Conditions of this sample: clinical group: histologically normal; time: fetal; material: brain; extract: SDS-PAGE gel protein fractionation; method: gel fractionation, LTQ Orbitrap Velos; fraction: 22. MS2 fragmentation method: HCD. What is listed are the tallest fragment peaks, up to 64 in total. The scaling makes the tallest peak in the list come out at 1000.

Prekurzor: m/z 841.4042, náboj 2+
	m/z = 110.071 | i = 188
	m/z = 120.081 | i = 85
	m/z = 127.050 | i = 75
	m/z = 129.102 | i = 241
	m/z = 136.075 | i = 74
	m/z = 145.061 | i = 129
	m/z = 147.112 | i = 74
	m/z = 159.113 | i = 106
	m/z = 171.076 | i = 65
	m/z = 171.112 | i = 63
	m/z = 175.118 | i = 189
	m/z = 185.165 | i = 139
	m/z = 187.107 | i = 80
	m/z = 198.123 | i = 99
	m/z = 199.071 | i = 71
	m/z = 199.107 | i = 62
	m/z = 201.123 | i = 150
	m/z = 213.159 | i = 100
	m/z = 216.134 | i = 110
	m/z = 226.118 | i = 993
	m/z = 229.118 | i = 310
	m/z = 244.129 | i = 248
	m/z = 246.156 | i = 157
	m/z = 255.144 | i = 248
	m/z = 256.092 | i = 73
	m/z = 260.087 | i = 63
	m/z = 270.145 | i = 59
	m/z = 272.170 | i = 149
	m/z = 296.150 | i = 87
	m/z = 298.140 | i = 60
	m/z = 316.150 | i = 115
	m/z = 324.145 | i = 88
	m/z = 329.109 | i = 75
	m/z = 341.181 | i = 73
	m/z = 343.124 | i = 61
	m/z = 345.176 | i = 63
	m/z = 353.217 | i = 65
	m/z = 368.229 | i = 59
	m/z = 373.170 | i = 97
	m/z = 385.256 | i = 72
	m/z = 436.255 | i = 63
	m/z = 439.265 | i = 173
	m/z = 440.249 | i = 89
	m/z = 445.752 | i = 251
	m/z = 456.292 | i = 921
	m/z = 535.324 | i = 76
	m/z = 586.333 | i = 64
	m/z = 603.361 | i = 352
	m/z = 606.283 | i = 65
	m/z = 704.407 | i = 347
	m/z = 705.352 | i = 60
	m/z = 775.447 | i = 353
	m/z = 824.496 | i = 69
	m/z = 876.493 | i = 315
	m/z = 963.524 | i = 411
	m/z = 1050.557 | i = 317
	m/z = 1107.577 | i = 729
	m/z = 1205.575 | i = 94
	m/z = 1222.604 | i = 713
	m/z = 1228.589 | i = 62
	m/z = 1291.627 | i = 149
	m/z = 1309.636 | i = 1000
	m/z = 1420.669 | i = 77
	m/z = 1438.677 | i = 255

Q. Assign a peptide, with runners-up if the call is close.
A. GSVESN[+0.9840]GSSTATFPLRA, secure, 99%

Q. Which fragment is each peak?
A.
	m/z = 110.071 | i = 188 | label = n/a
	m/z = 120.081 | i = 85 | label = imm. F
	m/z = 127.050 | i = 75 | label = b2-H2O
	m/z = 129.102 | i = 241 | label = n/a
	m/z = 136.075 | i = 74 | label = n/a
	m/z = 145.061 | i = 129 | label = b2
	m/z = 147.112 | i = 74 | label = n/a
	m/z = 159.113 | i = 106 | label = internal SV-CO
	m/z = 171.076 | i = 65 | label = n/a
	m/z = 171.112 | i = 63 | label = n/a
	m/z = 175.118 | i = 189 | label = n/a
	m/z = 185.165 | i = 139 | label = n/a
	m/z = 187.107 | i = 80 | label = internal SV
	m/z = 198.123 | i = 99 | label = n/a
	m/z = 199.071 | i = 71 | label = n/a
	m/z = 199.107 | i = 62 | label = n/a
	m/z = 201.123 | i = 150 | label = internal VE-CO
	m/z = 213.159 | i = 100 | label = n/a
	m/z = 216.134 | i = 110 | label = a3
	m/z = 226.118 | i = 993 | label = b3-H2O
	m/z = 229.118 | i = 310 | label = internal VE
	m/z = 244.129 | i = 248 | label = b3
	m/z = 246.156 | i = 157 | label = y2
	m/z = 255.144 | i = 248 | label = n/a
	m/z = 256.092 | i = 73 | label = n/a
	m/z = 260.087 | i = 63 | label = internal SN[+0.9840]G
	m/z = 270.145 | i = 59 | label = n/a
	m/z = 272.170 | i = 149 | label = n/a
	m/z = 296.150 | i = 87 | label = n/a
	m/z = 298.140 | i = 60 | label = internal SVE-H2O
	m/z = 316.150 | i = 115 | label = internal SVE
	m/z = 324.145 | i = 88 | label = n/a
	m/z = 329.109 | i = 75 | label = n/a
	m/z = 341.181 | i = 73 | label = n/a
	m/z = 343.124 | i = 61 | label = n/a
	m/z = 345.176 | i = 63 | label = a4
	m/z = 353.217 | i = 65 | label = n/a
	m/z = 368.229 | i = 59 | label = n/a
	m/z = 373.170 | i = 97 | label = b4
	m/z = 385.256 | i = 72 | label = n/a
	m/z = 436.255 | i = 63 | label = n/a
	m/z = 439.265 | i = 173 | label = y4-NH3
	m/z = 440.249 | i = 89 | label = n/a
	m/z = 445.752 | i = 251 | label = n/a
	m/z = 456.292 | i = 921 | label = y4
	m/z = 535.324 | i = 76 | label = n/a
	m/z = 586.333 | i = 64 | label = y5-NH3
	m/z = 603.361 | i = 352 | label = y5
	m/z = 606.283 | i = 65 | label = n/a
	m/z = 704.407 | i = 347 | label = y6
	m/z = 705.352 | i = 60 | label = n/a
	m/z = 775.447 | i = 353 | label = y7
	m/z = 824.496 | i = 69 | label = n/a
	m/z = 876.493 | i = 315 | label = y8
	m/z = 963.524 | i = 411 | label = y9
	m/z = 1050.557 | i = 317 | label = y10
	m/z = 1107.577 | i = 729 | label = y11
	m/z = 1205.575 | i = 94 | label = y12-NH3
	m/z = 1222.604 | i = 713 | label = y12
	m/z = 1228.589 | i = 62 | label = n/a
	m/z = 1291.627 | i = 149 | label = y13-H2O
	m/z = 1309.636 | i = 1000 | label = y13
	m/z = 1420.669 | i = 77 | label = y14-H2O
	m/z = 1438.677 | i = 255 | label = y14

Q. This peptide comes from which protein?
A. Neural cell adhesion molecule L1-like protein (CHL1, O00533), residues 1192 to 1208.

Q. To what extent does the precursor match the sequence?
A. Calculated m/z 841.4050 implies an error of -1.0 ppm.

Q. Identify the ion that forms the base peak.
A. m/z 1309.636 is labelled y13, which refers to the last 13 residues (SNGSSTATFPLRA), charge 1+.

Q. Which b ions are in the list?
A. b2, b3 and b4.